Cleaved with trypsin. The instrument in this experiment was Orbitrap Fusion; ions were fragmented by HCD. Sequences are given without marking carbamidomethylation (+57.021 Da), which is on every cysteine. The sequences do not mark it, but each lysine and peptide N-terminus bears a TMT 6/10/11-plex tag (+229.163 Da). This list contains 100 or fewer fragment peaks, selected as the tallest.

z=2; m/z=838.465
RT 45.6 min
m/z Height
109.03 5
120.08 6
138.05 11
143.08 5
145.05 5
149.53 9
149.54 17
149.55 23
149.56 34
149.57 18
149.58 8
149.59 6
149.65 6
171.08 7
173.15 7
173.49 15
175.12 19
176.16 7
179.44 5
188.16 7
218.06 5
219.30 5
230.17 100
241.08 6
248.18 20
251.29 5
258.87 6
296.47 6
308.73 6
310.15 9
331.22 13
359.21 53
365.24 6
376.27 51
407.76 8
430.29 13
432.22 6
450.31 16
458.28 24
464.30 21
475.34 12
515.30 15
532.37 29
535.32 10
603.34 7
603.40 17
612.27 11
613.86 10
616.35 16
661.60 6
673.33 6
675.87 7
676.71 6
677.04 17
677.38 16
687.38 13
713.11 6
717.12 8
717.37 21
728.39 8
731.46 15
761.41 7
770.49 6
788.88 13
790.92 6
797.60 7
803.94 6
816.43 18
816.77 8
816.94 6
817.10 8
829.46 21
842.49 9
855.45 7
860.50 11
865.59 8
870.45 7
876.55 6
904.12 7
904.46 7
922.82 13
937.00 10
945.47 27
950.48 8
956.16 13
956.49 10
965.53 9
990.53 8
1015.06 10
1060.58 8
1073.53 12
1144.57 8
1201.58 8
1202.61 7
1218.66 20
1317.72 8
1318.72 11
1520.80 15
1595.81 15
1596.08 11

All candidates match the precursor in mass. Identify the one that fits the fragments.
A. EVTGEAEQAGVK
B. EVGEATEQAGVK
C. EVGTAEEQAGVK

C, that is, EVGTAEEQAGVK. Matching b and y ions: 17 for A, 16 for B and 19 for C.

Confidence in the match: firm
Peak labels: whole tag = 230.17 | b1 = 359.21 | y1 = 376.27 | y3 = 532.37 | b7 = 945.47 | b2 = 458.28 | precursor-H2O++ = 829.46 | y10 = 1218.66 | b6 = 816.43 | y4 = 603.40 | b4 = 616.35 | b3 = 515.30 | y5 = 731.46 | b5 = 687.38 | a2 = 430.29 | a1 = 331.22 | y2 = 475.34 | b8 = 1073.53 | y6 = 860.50 | y11 M+1 = 1318.72 | y6-H2O = 842.49 | b10 = 1201.58 | y11 = 1317.72 | b9 = 1144.57 | y8 = 1060.58